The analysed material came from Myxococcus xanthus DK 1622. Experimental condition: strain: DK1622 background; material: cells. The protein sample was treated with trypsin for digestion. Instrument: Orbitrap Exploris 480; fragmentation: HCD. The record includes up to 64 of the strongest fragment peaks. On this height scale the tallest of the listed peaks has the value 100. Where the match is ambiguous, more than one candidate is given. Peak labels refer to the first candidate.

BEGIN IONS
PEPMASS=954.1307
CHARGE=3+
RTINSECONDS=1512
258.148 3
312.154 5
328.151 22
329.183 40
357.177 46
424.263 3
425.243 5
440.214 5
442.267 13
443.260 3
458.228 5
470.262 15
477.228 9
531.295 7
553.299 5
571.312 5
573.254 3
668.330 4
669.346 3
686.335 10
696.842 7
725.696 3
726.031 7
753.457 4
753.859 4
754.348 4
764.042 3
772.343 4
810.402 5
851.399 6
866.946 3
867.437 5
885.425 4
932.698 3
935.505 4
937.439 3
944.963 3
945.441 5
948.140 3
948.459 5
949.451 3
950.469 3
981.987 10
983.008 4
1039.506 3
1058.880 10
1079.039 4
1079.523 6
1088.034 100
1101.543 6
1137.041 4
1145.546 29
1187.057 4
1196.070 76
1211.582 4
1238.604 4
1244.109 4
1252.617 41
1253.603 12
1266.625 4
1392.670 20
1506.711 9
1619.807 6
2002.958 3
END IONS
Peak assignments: {"y5": 477.228, "y8 +C(+57.02)TI": 851.399, "y10 +HI": 1101.543, "y11 +H": 1238.604, "y13 +PG": 1392.670, "y13(2+)": 696.842, "y14 +N": 1506.711, "y14(2+)": 753.859, "y15 +L": 1619.807, "y15(2+)": 810.402, "y16(2+) +I": 866.946, "y18(2+) +TE": 981.987, "y19(2+) +D": 1039.506, "y20(2+) +P": 1088.034, "y21(2+) +D": 1145.546, "y22(2+) +T": 1196.070, "y23(2+) +I": 1252.617, "b4": 357.177, "b5 +I": 470.262, "b6 +T": 571.312, "b7 +D": 686.335, "y20-H2O(2+)": 1079.039, "y20-NH3(2+)": 1079.523, "y21-NH3(2+)": 1137.041, "y22-H2O(2+)": 1187.057, "y23-NH3(2+)": 1244.109, "b6-H2O": 553.299, "b7-H2O": 668.330, "a4": 329.183, "a5": 442.267, "p-H2O(3+)": 948.140, "p-NH3(3+)": 948.459, "int(PDTEIL)": 669.346}
Matches: {"AGDIITDPDTEILNPGHHIC(+57.02)TISEGGK": "99%"}
Modifications: carbamidomethylation on C20; Monoisotopic mass: 2859.3709 Da; Intensity explained: 77%; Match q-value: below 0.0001; Source protein: DNA-directed RNA polymerase subunit alpha (rpoA, Q1D748); Position in protein: 119-145; Taxon: Myxococcus xanthus; Measured neutral mass: 2859.370 Da